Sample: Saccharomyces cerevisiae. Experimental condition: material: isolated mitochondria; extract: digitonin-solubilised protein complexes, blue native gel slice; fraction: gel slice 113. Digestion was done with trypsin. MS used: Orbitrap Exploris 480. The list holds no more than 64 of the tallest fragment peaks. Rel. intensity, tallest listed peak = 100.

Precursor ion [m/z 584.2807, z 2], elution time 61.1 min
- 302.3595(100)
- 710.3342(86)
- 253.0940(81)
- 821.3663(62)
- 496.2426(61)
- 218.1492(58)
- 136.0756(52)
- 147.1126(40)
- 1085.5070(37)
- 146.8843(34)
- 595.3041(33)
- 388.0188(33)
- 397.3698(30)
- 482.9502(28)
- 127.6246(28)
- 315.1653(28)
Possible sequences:
1. ESLQDVYDAK (99%)
Mods: none; Elemental formula: C50H78N12O20; Precursor error: +1.1 ppm; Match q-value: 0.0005; Protein match: tRNA threonylcarbamoyladenosine dehydratase 2 (TCD2, P36101); Position in protein: 419-428; Species: Saccharomyces cerevisiae; Order not fixed by the main ion series: E1-Q4, Y7-D8
Assigned peaks: 136.0756 [Imm-Y] | 147.1126 [y1+] | 218.1492 [y2+] | 315.1653 [y3-H2O+] | 496.2426 [y4+] | 595.3041 [y5+] | 710.3342 [y6+] | 821.3663 [y7-NH3+]